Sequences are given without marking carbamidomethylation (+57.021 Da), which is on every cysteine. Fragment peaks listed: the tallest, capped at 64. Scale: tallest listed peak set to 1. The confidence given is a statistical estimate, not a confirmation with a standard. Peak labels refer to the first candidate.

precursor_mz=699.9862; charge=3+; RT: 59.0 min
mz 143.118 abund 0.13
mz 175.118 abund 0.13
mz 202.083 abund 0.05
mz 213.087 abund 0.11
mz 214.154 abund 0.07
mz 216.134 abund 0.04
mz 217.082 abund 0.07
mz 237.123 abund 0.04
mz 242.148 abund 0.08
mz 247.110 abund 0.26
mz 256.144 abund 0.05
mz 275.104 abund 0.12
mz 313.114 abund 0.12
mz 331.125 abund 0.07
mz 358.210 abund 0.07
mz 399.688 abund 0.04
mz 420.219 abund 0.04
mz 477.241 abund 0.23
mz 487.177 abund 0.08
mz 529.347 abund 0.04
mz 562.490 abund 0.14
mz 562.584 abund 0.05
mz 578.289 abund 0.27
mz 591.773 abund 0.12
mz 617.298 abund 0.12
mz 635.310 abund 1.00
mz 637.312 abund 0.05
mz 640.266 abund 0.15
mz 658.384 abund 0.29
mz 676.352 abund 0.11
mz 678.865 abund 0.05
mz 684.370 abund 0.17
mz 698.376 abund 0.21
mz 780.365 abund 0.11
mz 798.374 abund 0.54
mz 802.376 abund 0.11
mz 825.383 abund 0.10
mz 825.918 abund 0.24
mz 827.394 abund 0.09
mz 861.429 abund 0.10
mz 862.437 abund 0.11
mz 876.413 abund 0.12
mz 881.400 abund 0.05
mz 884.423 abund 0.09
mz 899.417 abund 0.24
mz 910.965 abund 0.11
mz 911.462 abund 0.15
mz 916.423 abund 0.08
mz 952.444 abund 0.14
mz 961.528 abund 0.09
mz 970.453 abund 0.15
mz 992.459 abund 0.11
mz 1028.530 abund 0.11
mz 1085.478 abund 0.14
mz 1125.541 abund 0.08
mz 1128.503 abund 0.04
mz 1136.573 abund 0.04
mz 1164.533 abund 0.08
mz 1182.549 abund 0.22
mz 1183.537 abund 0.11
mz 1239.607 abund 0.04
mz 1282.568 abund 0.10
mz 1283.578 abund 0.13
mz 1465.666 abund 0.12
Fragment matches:
175.12,y1
420.22,y4
477.24,y5
578.29,y6
635.31,y7
798.37,y8
399.69,y8²⁺
899.42,y9
970.45,y10
1085.48,y11
1182.55,y12
591.77,y12²⁺
1465.67,y14
884.42,y17²⁺
992.46,y19²⁺
202.08,b2
331.13,b3
916.42,b8
1128.50,b10
617.30,y7-H2O
780.37,y8-H2O
881.40,y9-H2O
952.44,y10-H2O
1164.53,y12-H2O
313.11,b3-H2O
487.18,b5-H2O
1282.57,b12-H2O
1283.58,b12-NH3
213.09,internal PD
216.13,internal SK
217.08,internal SE
Candidate: (+43.01)-ASESSKPWPDATYGTGSASR (99%)
Calculated monoisotopic mass: 2096.9399 Da; Precursor mass error: -1.5 ppm; Bond coverage: 14 of 19; Protein match: Thyroid hormone receptor-associated protein 3 (THRAP3, Q9Y2W1); Precursor neutral mass: 2096.937 Da; Residues whose order the peaks leave open: S4-K6, P7-W8, S17-S19

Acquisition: Derived from Homo sapiens. Conditions of this sample: strain: NB4; material: cells; medium: RPMI-1640; method: label-free nanoLC-MS/MS, Q Exactive, Top10 HCD. The sample was digested using trypsin. Tandem mass spectra were obtained by HCD.